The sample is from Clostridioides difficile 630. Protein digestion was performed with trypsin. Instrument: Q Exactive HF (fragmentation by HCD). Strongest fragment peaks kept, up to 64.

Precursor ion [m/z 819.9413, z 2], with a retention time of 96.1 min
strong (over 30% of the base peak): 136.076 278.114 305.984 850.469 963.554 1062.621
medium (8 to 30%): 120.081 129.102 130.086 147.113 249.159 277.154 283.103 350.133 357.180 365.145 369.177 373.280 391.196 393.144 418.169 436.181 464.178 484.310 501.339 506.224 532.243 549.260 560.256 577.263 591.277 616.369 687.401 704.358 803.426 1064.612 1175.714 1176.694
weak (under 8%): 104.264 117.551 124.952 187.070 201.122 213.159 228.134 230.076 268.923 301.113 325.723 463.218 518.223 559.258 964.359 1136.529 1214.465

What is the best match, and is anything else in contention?
AN(+0.98)GGYLVLYADQLLK
Reliability: confident, 98%

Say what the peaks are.
963.55 [y(8)]; 136.08 [immonium Y]; 1062.62 [y(9)]; 850.47 [y(7)]; 278.11 [internal-GGY]; 436.18 [a(5)]; 129.10 [y(1)-H2O]; 147.11 [y(1)]; 687.40 [y(6)]; 391.20 [internal-GGYL]; 1175.71 [y(10)]; 501.34 [y(4)]; 577.26 [b(6)]; 393.14 [internal-N(+0.98)GGY]; 283.10 [b(4)-H2O]; 464.18 [b(5)]; 130.09 [y(1)-NH3]; 249.16 [internal-YL-CO]; 350.13 [internal-YAD]; 484.31 [y(4)-NH3]; 616.37 [y(5)]; 277.15 [internal-YL]; 373.28 [y(3)]; 187.07 [b(2)]; 213.16 [internal-LV]; 559.26 [b(6)-H2O]; 230.08 [internal-N(+0.98)GG]; 301.11 [b(4)]; 463.22 [internal-LYAD]